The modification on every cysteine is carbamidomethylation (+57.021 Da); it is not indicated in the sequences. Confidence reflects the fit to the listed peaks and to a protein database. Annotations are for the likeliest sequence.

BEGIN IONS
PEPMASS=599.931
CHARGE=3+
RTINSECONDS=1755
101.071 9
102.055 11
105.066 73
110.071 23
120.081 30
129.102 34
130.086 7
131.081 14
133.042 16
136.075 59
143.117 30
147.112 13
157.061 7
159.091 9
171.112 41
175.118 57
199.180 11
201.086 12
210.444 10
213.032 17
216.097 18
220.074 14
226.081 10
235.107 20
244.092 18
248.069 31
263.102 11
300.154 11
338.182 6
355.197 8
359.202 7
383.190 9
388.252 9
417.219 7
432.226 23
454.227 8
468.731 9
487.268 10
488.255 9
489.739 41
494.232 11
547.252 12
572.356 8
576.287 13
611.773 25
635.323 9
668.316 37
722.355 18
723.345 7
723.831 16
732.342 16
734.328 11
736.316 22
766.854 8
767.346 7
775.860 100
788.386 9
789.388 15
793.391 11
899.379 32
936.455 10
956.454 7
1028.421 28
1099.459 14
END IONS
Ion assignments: 175.118 -> y1+ | 494.232 -> y4+ | 432.226 -> y7++ | 489.739 -> y8++ | 547.252 -> y9++ | 611.773 -> y10++ | 668.316 -> y11++ | 732.342 -> y12++ | 775.860 -> y13++ | 248.069 -> b2+ | 723.345 -> y12-H2O++ | 723.831 -> y12-NH3++ | 766.854 -> y13-H2O++ | 767.346 -> y13-NH3++ | 220.074 -> a2+ | 101.071 -> Imm-Q | 102.055 -> Imm-E | 120.081 -> Imm-F | 133.042 -> Imm-C(cam)
Top hit: SCSQLEDDRNVGFDR
Match probability: 0.99
Mods: only the fixed ones
Monoisotopic mass: 1796.7748 Da
Backbone bonds with an ion: 9 of 14
From protein: ZP domain-containing protein-like isoform X1 (LOC116301747, A0A6P8IIX6)
Residues: 281-295
Stretches of unproven order: S1-C2, R9-V11, G12-D14

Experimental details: The sample comes from Actinia fragacea. Conditions of this sample: material: nematocysts; extract: SDT buffer protein extract, trypsin digest. Enzyme: trypsin. Analysis was carried out on Q Exactive HF.